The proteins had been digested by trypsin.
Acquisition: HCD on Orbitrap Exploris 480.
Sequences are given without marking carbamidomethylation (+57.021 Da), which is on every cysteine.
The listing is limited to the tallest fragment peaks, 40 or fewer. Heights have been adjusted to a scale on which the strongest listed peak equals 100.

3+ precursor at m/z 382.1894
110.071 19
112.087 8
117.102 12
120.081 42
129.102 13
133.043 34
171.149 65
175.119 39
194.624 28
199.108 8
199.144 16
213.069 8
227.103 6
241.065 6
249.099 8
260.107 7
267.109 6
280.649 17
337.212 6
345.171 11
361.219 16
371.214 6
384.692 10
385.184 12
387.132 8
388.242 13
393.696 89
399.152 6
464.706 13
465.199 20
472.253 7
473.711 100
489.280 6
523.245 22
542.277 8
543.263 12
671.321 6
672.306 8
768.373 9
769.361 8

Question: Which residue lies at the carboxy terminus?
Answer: R (arginine).

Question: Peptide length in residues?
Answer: 10 residues long.

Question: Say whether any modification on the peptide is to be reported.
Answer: No modification to report.

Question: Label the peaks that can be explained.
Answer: imm. R-NH3 at 112.087, imm. C(cam) at 133.043, a2 at 171.149, y1 at 175.119, y3++ at 194.624, int. PE-CO at 199.108, b2 at 199.144, int. PE at 227.103, int. VC at 260.107, y5++ at 280.649, y6++ at 345.171, y3-NH3 at 371.214, y7-H2O++ at 384.692, y7-NH3++ at 385.184, int. CPE at 387.132, y3 at 388.242, y7++ at 393.696, int. PEGD at 399.152, y8-H2O++ at 464.706, y8-NH3++ at 465.199, y8++ at 473.711, y9++ at 523.245, y5-H2O at 542.277, y5-NH3 at 543.263, y6-H2O at 671.321, y6-NH3 at 672.306, y7-H2O at 768.373, y7-NH3 at 769.361

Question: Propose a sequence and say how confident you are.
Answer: VVCPEGDGRR - 99%